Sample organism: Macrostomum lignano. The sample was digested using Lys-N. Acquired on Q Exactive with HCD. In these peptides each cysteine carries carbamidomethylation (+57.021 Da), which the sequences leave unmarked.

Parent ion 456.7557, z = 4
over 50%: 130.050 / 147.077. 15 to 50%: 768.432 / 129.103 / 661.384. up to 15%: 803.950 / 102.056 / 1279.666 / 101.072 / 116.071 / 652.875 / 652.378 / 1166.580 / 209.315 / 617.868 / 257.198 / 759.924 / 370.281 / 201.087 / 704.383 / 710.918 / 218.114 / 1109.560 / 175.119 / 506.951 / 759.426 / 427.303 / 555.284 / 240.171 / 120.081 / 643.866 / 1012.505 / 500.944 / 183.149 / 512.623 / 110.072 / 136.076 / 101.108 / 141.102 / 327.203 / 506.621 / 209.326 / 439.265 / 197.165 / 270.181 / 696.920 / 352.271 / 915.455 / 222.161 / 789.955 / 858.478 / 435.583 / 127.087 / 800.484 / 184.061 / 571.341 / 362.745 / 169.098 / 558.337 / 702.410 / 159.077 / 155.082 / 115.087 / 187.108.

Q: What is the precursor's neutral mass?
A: In daltons, 1822.994, from (m/z − 1.00728) × 4.

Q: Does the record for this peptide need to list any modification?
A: None to report.

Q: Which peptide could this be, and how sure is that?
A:
1. KKLGPPTQRLDSVDAAQ | 0.99

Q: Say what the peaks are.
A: 101.072 (Imm-Q) | 101.108 (a1) | 127.087 (internal GP-CO) | 129.103 (b2++) | 130.050 (y1-NH3) | 147.077 (y1) | 155.082 (internal GP) | 169.098 (internal SV-H2O) | 187.108 (internal SV) | 201.087 (y2-NH3) | 218.114 (y2) | 240.171 (b2-NH3) | 257.198 (b2) | 352.271 (b3-H2O) | 370.281 (b3) | 427.303 (b4) | 512.623 (b14+++) | 617.868 (b11++) | 652.378 (b12-H2O++) | 652.875 (b12-NH3++) | 661.384 (b12++) | 702.410 (b13-NH3++) | 710.918 (b13++) | 759.426 (b14-H2O++) | 759.924 (b14-NH3++) | 768.432 (b14++) | 803.950 (b15++)

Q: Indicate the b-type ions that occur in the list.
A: b2, b3, b4, b11, b12, b13, b14 and b15.

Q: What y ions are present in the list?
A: y1 and y2.